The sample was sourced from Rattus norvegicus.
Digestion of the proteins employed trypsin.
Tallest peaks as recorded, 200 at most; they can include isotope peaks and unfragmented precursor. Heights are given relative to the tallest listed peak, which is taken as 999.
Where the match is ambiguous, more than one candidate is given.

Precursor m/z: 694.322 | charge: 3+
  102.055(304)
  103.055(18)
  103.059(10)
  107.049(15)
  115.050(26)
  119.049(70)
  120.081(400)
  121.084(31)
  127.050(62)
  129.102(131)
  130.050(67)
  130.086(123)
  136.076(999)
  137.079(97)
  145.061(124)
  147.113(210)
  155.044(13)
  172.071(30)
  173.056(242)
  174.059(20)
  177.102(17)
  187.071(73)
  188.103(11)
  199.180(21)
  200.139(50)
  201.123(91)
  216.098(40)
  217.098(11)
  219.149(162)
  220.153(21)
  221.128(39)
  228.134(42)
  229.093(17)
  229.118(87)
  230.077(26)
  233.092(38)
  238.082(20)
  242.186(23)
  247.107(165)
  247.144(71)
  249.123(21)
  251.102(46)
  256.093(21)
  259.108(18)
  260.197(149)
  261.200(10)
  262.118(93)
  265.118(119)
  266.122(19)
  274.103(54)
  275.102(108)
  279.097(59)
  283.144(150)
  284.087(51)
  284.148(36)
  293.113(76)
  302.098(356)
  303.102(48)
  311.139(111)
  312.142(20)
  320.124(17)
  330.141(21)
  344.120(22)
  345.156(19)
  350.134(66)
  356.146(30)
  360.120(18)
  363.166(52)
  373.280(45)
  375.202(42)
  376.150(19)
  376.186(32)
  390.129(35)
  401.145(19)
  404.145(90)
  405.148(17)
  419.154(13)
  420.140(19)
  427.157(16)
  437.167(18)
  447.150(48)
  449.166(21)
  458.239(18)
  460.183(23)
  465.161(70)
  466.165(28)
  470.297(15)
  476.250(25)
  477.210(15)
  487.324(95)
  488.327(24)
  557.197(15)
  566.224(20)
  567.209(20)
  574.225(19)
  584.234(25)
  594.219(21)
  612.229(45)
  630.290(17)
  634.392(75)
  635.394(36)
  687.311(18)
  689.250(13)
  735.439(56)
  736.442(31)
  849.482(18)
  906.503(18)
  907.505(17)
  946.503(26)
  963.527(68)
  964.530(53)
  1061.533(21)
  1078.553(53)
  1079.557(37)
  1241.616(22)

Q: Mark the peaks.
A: 147.113 y1, 260.197 y2, 373.280 y3, 487.324 y4, 634.392 y5, 735.439 y6, 849.482 y7, 906.503 y8, 963.527 y9, 1078.553 y10, 1241.616 y11, 173.056 b2, 302.098 b3, 465.161 b4, 612.229 b5, 129.102 y1-H2O, 130.086 y1-NH3, 242.186 y2-H2O, 470.297 y4-NH3, 946.503 y9-NH3, 1061.533 y10-NH3, 155.044 b2-H2O, 284.087 b3-H2O, 447.150 b4-H2O, 594.219 b5-H2O, 145.061 a2, 274.103 a3, 437.167 a4, 584.234 a5, 115.050 GG internal, 172.071 GN internal, 187.071 GE internal, 188.103 NT-CO internal, 200.139 NI-CO internal, 201.123 VE-CO internal, 216.098 NT internal, 219.149 FV-CO internal, 221.128 TF-CO internal, 228.134 NI internal, 229.093 GGN internal, 229.118 VE internal, 230.077 DGG internal, 247.144 FV internal, 249.123 TF internal, 251.102 YD-CO internal, 262.118 FN internal, 265.118 EY-CO internal, 275.102 EY-H2O internal, 279.097 YD internal, 283.144 YF-CO internal, 293.113 EY internal, 311.139 YF internal, 330.141 GGNT internal, 344.120 DGGN internal, 345.156 NTF-H2O internal, 350.134 GEY internal, 363.166 NTF internal, 375.202 FNI internal, 376.186 FVE internal, 476.250 TFNI internal, 477.210 NTFN internal, 102.055 Imm-E, 120.081 Imm-F, 136.076 Imm-Y, 103.059 Imm-E+i, 121.084 Imm-F+i, 137.079 Imm-Y+i, 174.059 b2+i, 220.153 FV-CO internal+i, 261.200 y2+i, 266.122 EY-CO internal+i, 284.148 YF-CO internal+i, 303.102 b3+i, 312.142 YF internal+i, 466.165 b4+i, 488.327 y4+i, 635.394 y5+i, 736.442 y6+i, 907.505 y8+i, 964.530 y9+i, 1079.557 y10+i

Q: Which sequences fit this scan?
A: DGEYFVEYDGGNTFNILK
How sure: 99%

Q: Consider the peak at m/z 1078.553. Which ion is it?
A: The m/z 1078.553 peak is y10, meaning the last 10 residues (DGGNTFNILK), charge 1+.

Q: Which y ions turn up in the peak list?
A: y1, y2, y3, y4, y5, y6, y7, y8, y9, y10 and y11.

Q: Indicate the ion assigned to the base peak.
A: mz=136.076; ion=Imm-Y; description=the immonium ion of tyrosine